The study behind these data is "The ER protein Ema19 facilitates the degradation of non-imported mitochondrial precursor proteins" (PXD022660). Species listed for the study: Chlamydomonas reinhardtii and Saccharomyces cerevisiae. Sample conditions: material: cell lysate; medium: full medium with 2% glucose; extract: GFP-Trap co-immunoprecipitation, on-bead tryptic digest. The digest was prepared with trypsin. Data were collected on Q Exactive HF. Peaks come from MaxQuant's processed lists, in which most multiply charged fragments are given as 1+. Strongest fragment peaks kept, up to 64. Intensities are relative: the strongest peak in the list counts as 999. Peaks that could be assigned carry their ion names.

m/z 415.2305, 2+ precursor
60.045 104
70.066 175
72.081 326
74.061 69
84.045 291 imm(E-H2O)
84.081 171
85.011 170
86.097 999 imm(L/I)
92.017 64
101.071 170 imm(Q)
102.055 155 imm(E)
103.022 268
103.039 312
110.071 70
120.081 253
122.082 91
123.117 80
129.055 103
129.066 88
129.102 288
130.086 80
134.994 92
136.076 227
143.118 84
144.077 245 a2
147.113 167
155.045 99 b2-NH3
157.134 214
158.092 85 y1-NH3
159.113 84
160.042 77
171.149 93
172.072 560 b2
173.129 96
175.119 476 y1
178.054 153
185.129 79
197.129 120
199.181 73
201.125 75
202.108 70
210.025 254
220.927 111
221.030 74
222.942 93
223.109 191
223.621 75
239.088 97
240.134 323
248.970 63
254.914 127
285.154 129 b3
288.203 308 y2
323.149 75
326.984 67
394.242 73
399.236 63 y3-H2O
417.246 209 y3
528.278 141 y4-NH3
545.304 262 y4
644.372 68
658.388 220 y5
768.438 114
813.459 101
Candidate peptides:
#1 NGLQELR: 99%
Elemental formula: C34H60N12O12
Calculated monoisotopic mass: 828.4454 Da
Intensity explained: 41%
Bonds covered: 5 of 6
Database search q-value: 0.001
Protein: Nuclear cap-binding protein subunit 2 (CBC2, Q08920)
Residues the ladder does not order: N1-G2